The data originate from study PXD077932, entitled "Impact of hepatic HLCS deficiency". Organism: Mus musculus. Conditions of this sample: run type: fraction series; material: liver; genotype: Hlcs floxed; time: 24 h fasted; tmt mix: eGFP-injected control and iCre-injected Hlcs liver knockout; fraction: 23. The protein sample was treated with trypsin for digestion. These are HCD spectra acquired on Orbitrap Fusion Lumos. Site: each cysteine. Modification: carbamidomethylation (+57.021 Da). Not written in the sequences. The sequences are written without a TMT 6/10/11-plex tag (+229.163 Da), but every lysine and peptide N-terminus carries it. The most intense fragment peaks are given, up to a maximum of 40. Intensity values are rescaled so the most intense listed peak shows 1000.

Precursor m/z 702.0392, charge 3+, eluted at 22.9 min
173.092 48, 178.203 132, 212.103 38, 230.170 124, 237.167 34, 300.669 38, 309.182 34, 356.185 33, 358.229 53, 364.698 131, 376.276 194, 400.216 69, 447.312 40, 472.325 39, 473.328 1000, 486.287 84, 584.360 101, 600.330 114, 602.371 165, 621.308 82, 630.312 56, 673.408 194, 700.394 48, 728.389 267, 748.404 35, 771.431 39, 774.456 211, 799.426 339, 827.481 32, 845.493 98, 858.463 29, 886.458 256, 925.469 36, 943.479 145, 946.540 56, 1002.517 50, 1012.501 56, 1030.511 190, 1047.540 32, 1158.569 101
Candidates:
* QQNQASGSQTATAEPK (99%)
PTMs: only the fixed ones
Formula: C81[13C]8H148N24[15N]2O32
Theoretical neutral mass: 2103.0962 Da
Precursor mass error: -0.2 ppm
Intensity explained: 84%
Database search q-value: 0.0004
Protein: ABC-type glutathione-S-conjugate transporter (Abcc3, Q59DK8)
Location: 263-278
Ion assignments:
173.092 48 (TA internal), 178.203 132 (?), 212.103 38 (?), 230.170 124 (whole tag), 237.167 34 (y2++), 300.669 38 (?), 309.182 34 (?), 356.185 33 (?), 358.229 53 (b1), 364.698 131 (?), 376.276 194 (y1), 400.216 69 (?), 447.312 40 (?), 472.325 39 (?), 473.328 1000 (y2), 486.287 84 (b2), 584.360 101 (y3-H2O), 600.330 114 (b3), 602.371 165 (y3), 621.308 82 (?), 630.312 56 (?), 673.408 194 (y4), 700.394 48 (a4), 728.389 267 (b4), 748.404 35 (?), 771.431 39 (a5), 774.456 211 (y5), 799.426 339 (b5), 827.481 32 (y6-H2O), 845.493 98 (y6), 858.463 29 (a6), 886.458 256 (b6), 925.469 36 (b7-H2O), 943.479 145 (b7), 946.540 56 (y7), 1002.517 50 (a8), 1012.501 56 (b8-H2O), 1030.511 190 (b8), 1047.540 32 (?), 1158.569 101 (b9)